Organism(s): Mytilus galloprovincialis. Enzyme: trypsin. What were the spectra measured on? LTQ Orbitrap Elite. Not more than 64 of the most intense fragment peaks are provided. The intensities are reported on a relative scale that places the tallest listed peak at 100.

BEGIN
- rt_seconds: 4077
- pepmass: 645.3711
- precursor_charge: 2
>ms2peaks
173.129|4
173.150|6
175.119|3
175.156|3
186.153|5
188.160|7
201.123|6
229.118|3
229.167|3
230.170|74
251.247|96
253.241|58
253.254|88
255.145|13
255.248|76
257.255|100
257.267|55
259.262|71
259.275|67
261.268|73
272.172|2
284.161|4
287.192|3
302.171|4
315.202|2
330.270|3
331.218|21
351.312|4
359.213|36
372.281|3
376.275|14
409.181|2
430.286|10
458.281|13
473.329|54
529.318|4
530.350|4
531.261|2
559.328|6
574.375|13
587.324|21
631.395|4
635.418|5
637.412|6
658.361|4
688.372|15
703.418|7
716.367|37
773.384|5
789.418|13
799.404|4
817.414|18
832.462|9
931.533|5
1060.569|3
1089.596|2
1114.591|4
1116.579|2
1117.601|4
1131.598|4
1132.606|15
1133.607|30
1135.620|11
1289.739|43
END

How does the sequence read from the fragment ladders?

At charge 2+, a precursor m/z of 645.3711 gives a neutral mass of 1288.728 Da.

Beginning at water plus a proton (19.018), read the y ions from the C-terminus:
y1 376.275: +357.257 = K(+229.16)
y2 473.329: +97.054 = P
y3 574.375: +101.046 = T
y4 703.418: +129.043 = E
y5 832.462: +129.044 = E
y6 931.533: +99.071 = V
Subtracting the last y ion from MH+: 358.20 = E with the terminal +229.16

Starting from a proton (1.007), the b series reads from the N-terminus:
b1 359.213: +358.206 = E with the terminal +229.16
b2 458.281: +99.068 = V
b3 587.324: +129.043 = E
b4 716.367: +129.043 = E
b5 817.414: +101.047 = T
From the last b ion to the whole peptide (MH+ - H2O): 454.31 = a gap that fits K(+229.16) + P (order open)

Answer: the peptide is [+229.1629]-EVEETPK[+229.1629], with calculated mass 1288.728 Da.

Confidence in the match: 0.99
Assignments:
intact tag: 230.170
y2: 473.329
prec: 1289.739
b4: 716.367
b1: 359.213
b3: 587.324
a1: 331.218
b5: 817.414
a4: 688.372
y1: 376.275
y3: 574.375
b2: 458.281
a5: 789.418
a2: 430.286
y5: 832.462
y4: 703.418
a3: 559.328
y6: 931.533
b5-H2O: 799.404